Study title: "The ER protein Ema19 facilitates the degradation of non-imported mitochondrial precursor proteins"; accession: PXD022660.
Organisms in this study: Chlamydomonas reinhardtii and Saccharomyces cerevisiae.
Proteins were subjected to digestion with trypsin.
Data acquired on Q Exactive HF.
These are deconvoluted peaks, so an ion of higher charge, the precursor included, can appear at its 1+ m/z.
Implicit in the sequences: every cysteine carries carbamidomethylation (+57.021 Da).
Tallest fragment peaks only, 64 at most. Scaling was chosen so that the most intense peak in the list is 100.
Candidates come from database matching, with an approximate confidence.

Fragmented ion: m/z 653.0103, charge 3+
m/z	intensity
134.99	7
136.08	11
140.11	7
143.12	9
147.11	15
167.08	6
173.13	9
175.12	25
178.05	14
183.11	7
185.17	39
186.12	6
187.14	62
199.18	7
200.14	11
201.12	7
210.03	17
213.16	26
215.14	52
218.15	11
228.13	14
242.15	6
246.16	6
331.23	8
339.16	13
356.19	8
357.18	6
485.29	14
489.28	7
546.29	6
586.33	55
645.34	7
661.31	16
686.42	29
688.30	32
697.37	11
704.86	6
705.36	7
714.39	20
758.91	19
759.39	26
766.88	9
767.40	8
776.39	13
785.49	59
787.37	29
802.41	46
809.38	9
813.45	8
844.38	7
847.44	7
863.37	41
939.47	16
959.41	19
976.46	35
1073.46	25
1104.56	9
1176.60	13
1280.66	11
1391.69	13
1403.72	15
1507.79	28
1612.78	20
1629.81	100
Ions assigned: 147.11 y(1) +K, 218.15 y(2) +A, 331.23 y(3) +L, 686.42 y(6) +NQL, 785.49 y(7) +V, 714.39 y(14)++, 688.30 b(8), 787.37 b(9) +V, 844.38 b(10) +G, 959.41 b(11) +D, 1073.46 b(12) +N, 200.14 y(2)-H2O, 201.12 y(2)-NH3, 356.19 int(NQL)
Sequence: GSRGDGTGVGDNVVNQLLAK - confident
Formula: C80H137N27O30; Theoretical neutral mass: 1956.0025 Da; Precursor mass error: +3.4 ppm; Intensity explained: 23%; Protein match: Vesicular-fusion protein SEC18 (SEC18, P18759); Residues: 359-378; Taxon: Saccharomyces cerevisiae; Residues the ladder does not order: G1-G6, T7-G8, N15-L17